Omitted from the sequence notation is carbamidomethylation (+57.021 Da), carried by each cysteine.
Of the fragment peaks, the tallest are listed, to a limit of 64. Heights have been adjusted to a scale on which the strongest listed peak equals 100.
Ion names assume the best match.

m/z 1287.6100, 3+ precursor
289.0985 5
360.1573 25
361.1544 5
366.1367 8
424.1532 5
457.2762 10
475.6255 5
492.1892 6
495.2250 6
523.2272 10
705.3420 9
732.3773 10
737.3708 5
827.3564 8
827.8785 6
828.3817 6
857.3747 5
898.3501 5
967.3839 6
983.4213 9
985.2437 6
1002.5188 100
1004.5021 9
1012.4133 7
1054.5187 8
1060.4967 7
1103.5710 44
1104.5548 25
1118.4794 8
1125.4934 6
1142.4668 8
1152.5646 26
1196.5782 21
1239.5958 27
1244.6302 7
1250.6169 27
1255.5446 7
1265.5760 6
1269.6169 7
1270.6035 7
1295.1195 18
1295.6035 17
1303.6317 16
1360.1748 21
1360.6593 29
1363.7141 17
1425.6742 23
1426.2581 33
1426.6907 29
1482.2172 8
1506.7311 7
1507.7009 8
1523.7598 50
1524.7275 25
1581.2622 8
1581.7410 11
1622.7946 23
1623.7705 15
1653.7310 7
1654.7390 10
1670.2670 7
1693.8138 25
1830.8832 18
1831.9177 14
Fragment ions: 360.16 = b3, 424.15 = int MEY, 495.23 = a4, 523.23 = b4, 705.34 = y6, 898.35 = b7, 1002.52 = y9, 1103.57 = y10, 1142.47 = b9, 1152.56 = y20 2+, 1239.60 = y22 2+, 1250.62 = y11, 1255.54 = b10, 1295.12 = y23-NH3 2+, 1303.63 = y23 2+, 1360.17 = y24 2+, 1363.71 = y12, 1425.67 = y25 2+, 1482.22 = y26 2+, 1506.73 = y13-NH3, 1523.76 = y13, 1581.26 = y28-NH3 2+, 1622.79 = y14, 1654.74 = b14, 1830.88 = y16
Rank 1: VMEYCQSLMLQSSPTFQHAVCLFTPSLSETVNR (confidence 99%)
Modified residues: only the fixed ones
Theoretical neutral mass: 3859.8042 Da
Mass error: +1.0 ppm
Organism: Homo sapiens

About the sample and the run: The material is from Homo sapiens. The sample: strain: OVISE; material: cultured cells; genotype: ARID1A mutant with tet-inducible wild-type ARID1A; treatment: vehicle (DMSO); time: 96 h; medium: RPMI 1640 with 10% fetal calf serum. Precursor fragmentation: HCD.